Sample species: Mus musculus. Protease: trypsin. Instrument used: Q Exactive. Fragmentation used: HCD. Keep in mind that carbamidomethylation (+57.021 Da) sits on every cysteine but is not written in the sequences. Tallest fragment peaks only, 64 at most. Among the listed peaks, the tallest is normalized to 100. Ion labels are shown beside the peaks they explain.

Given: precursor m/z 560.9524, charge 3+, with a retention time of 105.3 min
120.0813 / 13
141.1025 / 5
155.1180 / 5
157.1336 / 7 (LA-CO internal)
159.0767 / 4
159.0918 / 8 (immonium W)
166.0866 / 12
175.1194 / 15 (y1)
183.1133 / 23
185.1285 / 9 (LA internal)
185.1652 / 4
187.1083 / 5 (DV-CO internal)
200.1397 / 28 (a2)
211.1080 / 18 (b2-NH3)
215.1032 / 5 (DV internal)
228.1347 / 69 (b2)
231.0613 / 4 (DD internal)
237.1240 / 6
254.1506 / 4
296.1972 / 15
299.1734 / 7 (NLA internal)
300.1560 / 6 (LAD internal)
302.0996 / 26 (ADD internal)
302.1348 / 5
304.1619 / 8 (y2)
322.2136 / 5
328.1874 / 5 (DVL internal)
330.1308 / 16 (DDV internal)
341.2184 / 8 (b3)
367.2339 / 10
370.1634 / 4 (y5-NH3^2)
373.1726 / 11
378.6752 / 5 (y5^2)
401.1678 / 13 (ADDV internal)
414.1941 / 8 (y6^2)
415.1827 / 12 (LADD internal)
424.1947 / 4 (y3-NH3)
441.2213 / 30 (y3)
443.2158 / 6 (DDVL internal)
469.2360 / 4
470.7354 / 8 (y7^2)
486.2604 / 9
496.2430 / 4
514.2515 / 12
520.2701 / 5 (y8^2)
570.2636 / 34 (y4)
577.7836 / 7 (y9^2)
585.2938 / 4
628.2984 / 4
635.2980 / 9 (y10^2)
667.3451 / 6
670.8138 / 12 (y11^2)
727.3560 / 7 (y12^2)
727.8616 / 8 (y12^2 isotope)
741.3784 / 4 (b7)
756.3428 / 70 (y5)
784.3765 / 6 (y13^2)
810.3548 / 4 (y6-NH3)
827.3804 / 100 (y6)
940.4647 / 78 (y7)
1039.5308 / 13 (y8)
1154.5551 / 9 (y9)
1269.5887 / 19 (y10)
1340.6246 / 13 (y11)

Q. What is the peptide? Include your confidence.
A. INLADDVLAWEHER
Probability: 0.99
Other contenders: -

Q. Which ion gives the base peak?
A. m/z 827.3804: y6, the last 6 residues (AWEHER), charge 1+.

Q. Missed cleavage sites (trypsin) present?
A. Zero missed sites.

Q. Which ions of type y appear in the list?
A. y1, y2, y3, y4, y5, y6, y7, y8, y9, y10, y11, y12 and y13.